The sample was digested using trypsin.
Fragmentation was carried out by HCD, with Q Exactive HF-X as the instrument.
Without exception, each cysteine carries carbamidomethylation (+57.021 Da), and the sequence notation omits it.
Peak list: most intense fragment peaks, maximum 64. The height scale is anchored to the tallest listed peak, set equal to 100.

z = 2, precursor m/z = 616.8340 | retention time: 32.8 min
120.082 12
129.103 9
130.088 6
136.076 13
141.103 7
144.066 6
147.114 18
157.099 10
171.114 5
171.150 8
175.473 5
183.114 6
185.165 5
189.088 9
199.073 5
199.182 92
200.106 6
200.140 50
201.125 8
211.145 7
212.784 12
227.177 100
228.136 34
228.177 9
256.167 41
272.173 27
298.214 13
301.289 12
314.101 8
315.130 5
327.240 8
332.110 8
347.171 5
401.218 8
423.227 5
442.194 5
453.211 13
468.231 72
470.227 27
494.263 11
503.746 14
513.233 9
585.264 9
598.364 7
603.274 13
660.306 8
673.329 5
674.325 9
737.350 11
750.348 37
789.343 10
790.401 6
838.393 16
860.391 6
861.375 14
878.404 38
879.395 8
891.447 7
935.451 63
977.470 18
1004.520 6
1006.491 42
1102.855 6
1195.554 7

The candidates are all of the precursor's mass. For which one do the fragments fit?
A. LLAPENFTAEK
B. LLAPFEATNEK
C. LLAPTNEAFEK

Answer: C
The b and y ions that match come to 8 for A, 8 for B and 11 for C.

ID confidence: 99%
Peak labels: y1 = 147.114, y3 = 423.227, y4 = 494.263, y6 = 737.350, y7 = 838.393, y8 = 935.451, y8 2+ = 468.231, y9 = 1006.491, y9 2+ = 503.746, b2 = 227.177, b3 = 298.214, y1-H2O = 129.103, y1-NH3 = 130.088, a2 = 199.182, int. NEA = 315.130, int. PTNE = 442.194, int. PTNEA = 513.233, int. PTNEAF = 660.306, Imm-F = 120.082